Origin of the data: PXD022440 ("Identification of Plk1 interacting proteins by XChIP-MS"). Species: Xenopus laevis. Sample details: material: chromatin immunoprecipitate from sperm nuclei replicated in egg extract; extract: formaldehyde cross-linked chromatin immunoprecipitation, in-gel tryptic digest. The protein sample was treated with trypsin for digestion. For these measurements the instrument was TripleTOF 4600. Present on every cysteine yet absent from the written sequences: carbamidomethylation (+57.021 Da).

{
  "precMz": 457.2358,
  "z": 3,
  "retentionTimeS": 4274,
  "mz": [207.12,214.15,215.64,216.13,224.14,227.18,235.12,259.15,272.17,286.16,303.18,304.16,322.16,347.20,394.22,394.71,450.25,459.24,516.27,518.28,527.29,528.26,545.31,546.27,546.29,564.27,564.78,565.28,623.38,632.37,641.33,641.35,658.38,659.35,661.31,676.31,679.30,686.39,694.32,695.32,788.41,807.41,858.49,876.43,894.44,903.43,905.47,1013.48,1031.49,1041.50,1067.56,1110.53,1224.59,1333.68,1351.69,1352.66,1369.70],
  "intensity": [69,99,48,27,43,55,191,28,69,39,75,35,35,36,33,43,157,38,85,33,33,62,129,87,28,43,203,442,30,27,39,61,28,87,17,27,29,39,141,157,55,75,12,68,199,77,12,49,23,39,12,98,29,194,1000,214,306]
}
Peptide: QLPHSLEDFQR
Confidence in the match: 99%
Modifications: none
Molecular formula: C60H92N18O19
Calculated mass: 1368.6786 Da
Backbone bonds with an ion: 8 of 10
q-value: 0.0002
Order not fixed by the main ion series: Q1-L2, Q10-R11
What each peak is: y2 = 303.18, y3 = 450.25, y4 = 565.28, y5 = 694.32, y6 = 807.41, y7 = 894.44, y8 = 1031.49, y9²⁺ = 564.78, y5-H2O = 676.31, y7-H2O = 876.43, y8-H2O = 1013.48, y9-H2O = 1110.53, y10-NH3 = 1224.59, b2-H2O = 224.14, b4-NH3 = 459.24, b5-NH3 = 546.27, b6-H2O = 658.38, b6-NH3 = 659.35, b7-NH3 = 788.41, b7-H2O²⁺ = 394.22, b7-NH3²⁺ = 394.71, b8-NH3 = 903.43, a2 = 214.15, precursor = 1369.70